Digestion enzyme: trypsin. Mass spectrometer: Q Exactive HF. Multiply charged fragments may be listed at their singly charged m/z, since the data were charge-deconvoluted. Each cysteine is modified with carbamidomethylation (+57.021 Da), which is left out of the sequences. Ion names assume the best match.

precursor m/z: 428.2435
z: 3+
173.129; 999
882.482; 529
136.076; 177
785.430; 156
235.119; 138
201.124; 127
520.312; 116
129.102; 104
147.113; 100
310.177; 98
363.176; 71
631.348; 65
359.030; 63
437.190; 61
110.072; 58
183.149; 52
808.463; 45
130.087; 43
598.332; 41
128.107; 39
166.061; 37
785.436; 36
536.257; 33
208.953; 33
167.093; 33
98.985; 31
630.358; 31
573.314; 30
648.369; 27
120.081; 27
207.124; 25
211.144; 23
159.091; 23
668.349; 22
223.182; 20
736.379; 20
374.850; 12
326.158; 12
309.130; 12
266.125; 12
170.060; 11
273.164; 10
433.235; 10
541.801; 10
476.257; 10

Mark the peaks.
y1 +K (147.113), y2 +Y (310.177), y4 +PI (520.312), y5 +Q (648.369), y6 +H (785.430), y7 +P (882.482), y9^2+ +SL (541.801), b2 +SL (201.124), y1-H2O (129.102), y1-NH3 (130.087), y5-NH3 (631.348), y7-NH3^2+ (433.235), a2 (173.129), LP-CO internal (183.149), PH-CO internal (207.124), LP internal (211.144), PH internal (235.119), HQ internal (266.125), PHQ internal (363.176), PHQPI internal (573.314), PHQPIY internal (736.379), Imm-H (110.072), Imm-Y (136.076)

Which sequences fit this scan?
SLSLPHQPIYK
Conf.: 99%

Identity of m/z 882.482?
What appears at m/z 882.482 is y7, namely the last 7 residues (PHQPIYK), charge 1+.

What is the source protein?
ATP synthase subunit delta, mitochondrial (BJF96_g3344, A0A2J8C9C5), residues 38 to 48.